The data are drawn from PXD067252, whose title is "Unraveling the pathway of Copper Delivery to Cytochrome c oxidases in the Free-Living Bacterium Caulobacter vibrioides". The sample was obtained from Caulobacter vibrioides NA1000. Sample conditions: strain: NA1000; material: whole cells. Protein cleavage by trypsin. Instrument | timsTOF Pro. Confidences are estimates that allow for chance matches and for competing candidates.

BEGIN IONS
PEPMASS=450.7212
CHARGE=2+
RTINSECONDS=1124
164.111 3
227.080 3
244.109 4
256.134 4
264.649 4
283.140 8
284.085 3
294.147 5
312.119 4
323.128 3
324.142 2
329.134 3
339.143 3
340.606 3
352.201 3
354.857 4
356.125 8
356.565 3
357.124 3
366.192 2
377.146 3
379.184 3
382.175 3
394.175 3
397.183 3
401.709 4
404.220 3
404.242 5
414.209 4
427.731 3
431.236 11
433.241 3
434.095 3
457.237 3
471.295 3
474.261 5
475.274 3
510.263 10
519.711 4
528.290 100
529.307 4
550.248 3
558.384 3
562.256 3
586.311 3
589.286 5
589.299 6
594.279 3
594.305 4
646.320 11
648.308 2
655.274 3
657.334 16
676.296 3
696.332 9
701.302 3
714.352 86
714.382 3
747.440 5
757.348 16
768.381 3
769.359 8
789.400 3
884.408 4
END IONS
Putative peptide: WGEPNAAR (very strong, 99%)
PTMs: none; Elemental formula: C39H57N13O12; Calculated mass: 899.4250 Da; Precursor error: +3.2 ppm; Explained intensity: 51%; Bond coverage: 4 of 7; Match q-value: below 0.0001; From protein: Competence/damage-inducible protein CinA (CCNA_02756, A0A0H3CBF9); Position in protein: 107-114; Protein's organism: Caulobacter vibrioides; Order not fixed by the main ion series: N5-R8
Fragment ions: 528.290 (y5), 714.352 (y7), 657.334 (y6), 431.236 (y4), 283.140 (internal PNA), 264.649 (y5++), 414.209 (y4-NH3), 256.134 (y5-NH3++), 244.109 (b2)